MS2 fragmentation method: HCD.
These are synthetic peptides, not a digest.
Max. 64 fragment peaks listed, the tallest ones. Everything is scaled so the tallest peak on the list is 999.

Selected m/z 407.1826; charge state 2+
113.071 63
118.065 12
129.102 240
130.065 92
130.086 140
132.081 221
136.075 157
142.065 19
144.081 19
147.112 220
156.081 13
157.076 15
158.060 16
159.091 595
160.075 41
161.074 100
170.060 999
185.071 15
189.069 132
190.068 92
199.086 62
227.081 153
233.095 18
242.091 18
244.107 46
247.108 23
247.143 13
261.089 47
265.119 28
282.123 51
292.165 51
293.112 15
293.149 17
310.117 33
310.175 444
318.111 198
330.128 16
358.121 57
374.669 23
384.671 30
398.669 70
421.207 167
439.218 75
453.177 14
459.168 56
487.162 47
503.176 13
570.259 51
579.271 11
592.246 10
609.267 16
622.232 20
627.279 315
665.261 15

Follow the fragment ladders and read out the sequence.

With a charge of 2+, the precursor at m/z 407.1826 amounts to 812.351 Da as a neutral molecule.

y ions: C-terminus first, starting mass water plus a proton (19.018):
y1 147.112: +128.094 = K
y2 310.175: +163.063 = Y
y3 439.218: +129.043 = E
y4 570.259: +131.041 = M
y5 627.279: +57.020 = G
Delta (MH+ - last y): 186.08 = W

With a calculated mass of 812.353 Da, WGMEYK is the matched peptide.

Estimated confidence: almost certain
Ion assignments:
129.102: y1-H2O
130.086: y1-NH3
136.075: immonium Y
147.112: y1
159.091: immonium W
161.074: int. GM-CO
189.069: int. GM
233.095: int. ME-CO
244.107: b2
261.089: int. ME
265.119: int. EY-CO
292.165: y2-H2O
293.112: int. EY
293.149: y2-NH3
310.175: y2
318.111: int. GME
398.669: p-NH3^2
421.207: y3-H2O
439.218: y3
570.259: y4
609.267: y5-H2O
627.279: y5